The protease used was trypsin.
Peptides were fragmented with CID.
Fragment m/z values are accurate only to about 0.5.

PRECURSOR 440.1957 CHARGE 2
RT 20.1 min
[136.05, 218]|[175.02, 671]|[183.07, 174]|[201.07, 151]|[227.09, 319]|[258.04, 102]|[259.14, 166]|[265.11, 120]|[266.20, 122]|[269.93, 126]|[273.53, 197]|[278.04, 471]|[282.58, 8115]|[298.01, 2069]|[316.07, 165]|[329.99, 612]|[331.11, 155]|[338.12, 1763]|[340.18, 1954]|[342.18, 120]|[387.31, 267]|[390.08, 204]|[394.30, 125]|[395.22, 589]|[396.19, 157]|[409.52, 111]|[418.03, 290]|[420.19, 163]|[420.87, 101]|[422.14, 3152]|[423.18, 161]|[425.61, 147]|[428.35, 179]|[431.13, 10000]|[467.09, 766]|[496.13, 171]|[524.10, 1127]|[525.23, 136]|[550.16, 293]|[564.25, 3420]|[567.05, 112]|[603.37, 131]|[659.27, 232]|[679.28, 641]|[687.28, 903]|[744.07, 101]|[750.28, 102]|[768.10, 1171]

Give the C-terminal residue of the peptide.
Residue: arginine (R).

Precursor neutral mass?
Neutral mass: 878.377 Da; formula: (m/z − 1.00728) × 2.

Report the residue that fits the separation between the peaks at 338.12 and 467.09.
A difference of 128.97 is observed; it matches glutamate (E), residue mass 129.04.

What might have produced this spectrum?
EADPEYR
How sure: confident, 99%
Next best: none

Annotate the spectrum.
p-H2O^2: 431.13
y4^2: 282.58
y4: 564.25
b3-H2O: 298.01
y5^2: 340.18
y2: 338.12
b5-H2O: 524.10
b6-H2O: 687.28
y3: 467.09
y1: 175.02
y5: 679.28
b4-H2O: 395.22
Imm-Y: 136.05
b4-H2O 13C: 396.19
b5-H2O 13C: 525.23

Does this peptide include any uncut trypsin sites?
No missed sites.